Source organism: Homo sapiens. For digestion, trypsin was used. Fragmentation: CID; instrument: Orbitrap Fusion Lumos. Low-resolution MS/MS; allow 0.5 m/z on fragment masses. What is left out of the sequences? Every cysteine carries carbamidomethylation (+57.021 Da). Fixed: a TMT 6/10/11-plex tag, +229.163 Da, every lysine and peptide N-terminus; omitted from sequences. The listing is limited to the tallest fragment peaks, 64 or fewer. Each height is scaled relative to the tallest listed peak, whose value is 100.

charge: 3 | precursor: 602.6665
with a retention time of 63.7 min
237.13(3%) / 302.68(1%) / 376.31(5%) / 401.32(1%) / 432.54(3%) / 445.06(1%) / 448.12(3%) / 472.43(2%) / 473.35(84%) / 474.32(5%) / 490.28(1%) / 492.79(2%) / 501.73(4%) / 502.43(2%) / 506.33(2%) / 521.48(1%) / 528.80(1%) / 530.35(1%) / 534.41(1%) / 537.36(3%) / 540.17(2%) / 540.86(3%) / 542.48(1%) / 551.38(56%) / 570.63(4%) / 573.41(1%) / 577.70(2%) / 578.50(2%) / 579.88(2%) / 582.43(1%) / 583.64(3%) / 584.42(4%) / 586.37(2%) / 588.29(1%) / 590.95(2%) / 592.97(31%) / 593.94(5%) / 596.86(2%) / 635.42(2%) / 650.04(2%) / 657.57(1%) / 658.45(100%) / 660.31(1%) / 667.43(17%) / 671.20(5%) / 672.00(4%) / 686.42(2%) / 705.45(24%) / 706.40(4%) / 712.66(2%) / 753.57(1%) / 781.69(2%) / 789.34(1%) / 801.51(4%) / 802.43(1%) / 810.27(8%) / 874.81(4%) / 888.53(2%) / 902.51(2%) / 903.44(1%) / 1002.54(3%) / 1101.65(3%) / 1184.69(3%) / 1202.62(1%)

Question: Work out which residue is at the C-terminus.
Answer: Residue: lysine (K).

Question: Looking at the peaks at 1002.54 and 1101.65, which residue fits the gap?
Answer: That is a gap of 99.11, so it matches valine (V) (residue mass 99.07).

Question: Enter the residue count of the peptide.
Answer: The peptide is 12 residues long.

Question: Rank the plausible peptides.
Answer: SQQLDSNVTMPK 0.99

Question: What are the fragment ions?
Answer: 658.45 (b10-H2O++ or a4+), 473.35 (y2+), 551.38 (b8++), 592.97 (b9-H2O++), 705.45 (y4+), 667.43 (b10++), 474.32 (y2+ iso1), 376.31 (y1+), 801.51 (b5+), 501.73 (b7++), 706.40 (y4+ iso1), 237.13 (y2++), 1002.54 (b7+), 1101.65 (b8+), 1184.69 (b9-H2O+), 492.79 (b7-H2O++), 888.53 (b6+), 802.43 (b5+ iso1)

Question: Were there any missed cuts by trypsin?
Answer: Zero.

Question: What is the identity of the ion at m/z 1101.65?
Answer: Assignment for m/z 1101.65: b8+, i.e. the first 8 residues (SQQLDSNV), charge 1+.